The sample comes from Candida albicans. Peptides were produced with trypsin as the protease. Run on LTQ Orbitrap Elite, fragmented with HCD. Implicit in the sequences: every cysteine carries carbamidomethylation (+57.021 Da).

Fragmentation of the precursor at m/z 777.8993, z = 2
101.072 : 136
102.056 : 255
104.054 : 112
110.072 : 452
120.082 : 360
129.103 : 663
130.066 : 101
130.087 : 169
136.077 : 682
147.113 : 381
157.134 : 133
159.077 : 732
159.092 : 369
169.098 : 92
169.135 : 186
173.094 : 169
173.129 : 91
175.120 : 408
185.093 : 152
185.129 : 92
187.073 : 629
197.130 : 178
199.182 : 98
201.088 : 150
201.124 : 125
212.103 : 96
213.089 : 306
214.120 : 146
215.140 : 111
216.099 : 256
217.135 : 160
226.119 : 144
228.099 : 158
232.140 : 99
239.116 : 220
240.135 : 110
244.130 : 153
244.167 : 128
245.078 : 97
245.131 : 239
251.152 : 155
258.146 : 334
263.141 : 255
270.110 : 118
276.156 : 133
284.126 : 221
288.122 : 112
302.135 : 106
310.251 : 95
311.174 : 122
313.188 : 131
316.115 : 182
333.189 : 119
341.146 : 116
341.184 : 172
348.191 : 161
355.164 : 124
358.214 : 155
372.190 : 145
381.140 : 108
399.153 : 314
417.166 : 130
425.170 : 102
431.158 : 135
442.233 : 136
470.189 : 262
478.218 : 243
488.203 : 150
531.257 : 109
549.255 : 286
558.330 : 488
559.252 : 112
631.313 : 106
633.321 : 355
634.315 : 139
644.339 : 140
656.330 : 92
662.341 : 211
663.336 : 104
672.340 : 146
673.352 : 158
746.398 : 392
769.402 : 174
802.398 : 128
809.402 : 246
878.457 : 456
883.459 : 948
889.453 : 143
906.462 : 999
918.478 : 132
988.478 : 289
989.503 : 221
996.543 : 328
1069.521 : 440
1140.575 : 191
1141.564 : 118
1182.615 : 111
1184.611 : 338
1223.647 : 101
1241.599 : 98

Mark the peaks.
175.120 = y1 +R; 232.140 = y2 +G; 333.189 = y3 +T; 633.321 = y5 +NW; 746.398 = y6 +I; 883.459 = y7 +H; 442.233 = y7++; 996.543 = y8 +I; 1182.615 = y9 +W; 656.330 = y10++ +E; 244.130 = b2 +KD; 559.252 = b4 +EW; 672.340 = b5 +I; 809.402 = b6 +H; 662.341 = b10++; 226.119 = b2-H2O; 355.164 = b3-H2O; 531.257 = a4; 644.339 = a5; 431.158 = int. DEW; 102.056 = imm(E); 110.072 = imm(H); 159.092 = imm(W)

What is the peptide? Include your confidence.
  KDEWIHINWTGR - 0.99
Looks chimeric with: DAETAYPFLASDEK, 2+, precursor 778.86. Ions: 147.113 = y1; 187.073 = b2; 276.156 = y2; 316.115 = b3; 417.166 = b4; 478.218 = y4; 488.203 = b5; 549.255 = y5; 906.462 = y8; 1069.521 = y9